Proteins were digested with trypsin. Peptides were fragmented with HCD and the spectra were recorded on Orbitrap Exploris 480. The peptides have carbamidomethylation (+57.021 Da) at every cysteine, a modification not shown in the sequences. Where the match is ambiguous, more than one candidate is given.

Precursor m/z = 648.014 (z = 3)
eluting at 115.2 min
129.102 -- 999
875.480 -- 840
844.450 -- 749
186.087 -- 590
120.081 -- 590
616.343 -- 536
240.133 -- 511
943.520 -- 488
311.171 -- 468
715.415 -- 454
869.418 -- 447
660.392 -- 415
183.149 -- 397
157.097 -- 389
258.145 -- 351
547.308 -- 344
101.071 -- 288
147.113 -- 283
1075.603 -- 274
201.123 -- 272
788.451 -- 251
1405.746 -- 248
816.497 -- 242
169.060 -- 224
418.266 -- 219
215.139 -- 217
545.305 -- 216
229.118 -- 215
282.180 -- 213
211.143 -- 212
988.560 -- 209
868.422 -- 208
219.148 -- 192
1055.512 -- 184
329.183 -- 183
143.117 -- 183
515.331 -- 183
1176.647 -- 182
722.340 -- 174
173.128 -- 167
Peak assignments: 147.113 [y1 +K], 545.305 [y6], 616.343 [y7 +A], 715.415 [y8 +V], 844.450 [y9 +E], 943.520 [y10 +V], 186.087 [b2 +GQ], 129.102 [y1-H2O], 169.060 [b2-NH3], 868.422 [b9-H2O], 311.171 [internal QSL-H2O], 329.183 [internal QSL], 101.071 [imm. Q]
Proposed peptides: {"GQAETLAQSLVEVANGAGVK": "probable"}
Elemental formula: C82H140N24O30; Theoretical neutral mass: 1941.0167 Da; Bond coverage: 7 of 19; Protein: Thymidine phosphorylase (deoA, Q1MMW0); Protein positions: 212-231; Neutral mass: 1941.020 Da